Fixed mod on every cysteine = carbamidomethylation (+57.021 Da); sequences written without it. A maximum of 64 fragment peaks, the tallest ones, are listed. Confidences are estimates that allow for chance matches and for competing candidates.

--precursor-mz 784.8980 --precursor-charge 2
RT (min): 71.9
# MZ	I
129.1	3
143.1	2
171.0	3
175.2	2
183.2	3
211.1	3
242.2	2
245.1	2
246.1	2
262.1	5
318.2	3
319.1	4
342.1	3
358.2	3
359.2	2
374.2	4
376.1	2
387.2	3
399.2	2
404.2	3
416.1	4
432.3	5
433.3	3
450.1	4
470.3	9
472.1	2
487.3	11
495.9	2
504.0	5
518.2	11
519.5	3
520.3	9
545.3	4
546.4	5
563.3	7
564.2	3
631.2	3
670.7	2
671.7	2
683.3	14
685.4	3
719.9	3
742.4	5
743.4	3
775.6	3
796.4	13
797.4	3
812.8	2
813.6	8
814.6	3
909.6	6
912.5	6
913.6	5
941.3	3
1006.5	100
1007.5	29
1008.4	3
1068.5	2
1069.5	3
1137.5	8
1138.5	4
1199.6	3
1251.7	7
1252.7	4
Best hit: LGFNMPILYSGNSR, probability 99%
PTMs: none; Molecular formula: C70H109N19O20S; Share of listed intensity explained: 63%; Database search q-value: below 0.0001; Observed mass: 1567.781 Da; Order taken from the database: L1-F3
Matched peaks: 143.1 a2, 175.2 y1, 245.1 y2-NH3, 262.1 y2, 318.2 b3, 358.2 y3-H2O, 376.1 y3, 404.2 a4, 416.1 y4-NH3, 432.3 b4, 433.3 y4, 520.3 y5, 545.3 b5-H2O, 546.4 b5-NH3, 563.3 b5, 564.2 b5 isotope, 683.3 y6, 796.4 y7, 797.4 y7 isotope, 909.6 y8, 1006.5 y9, 1007.5 y9 isotope, 1137.5 y10, 1138.5 y10 isotope, 1251.7 y11, 1252.7 y11 isotope

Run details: Digestion of the proteins employed trypsin. Mass spectrometer Orbitrap Fusion, fragmentation HCD. The fragment scans are low resolution (about ±0.5 m/z).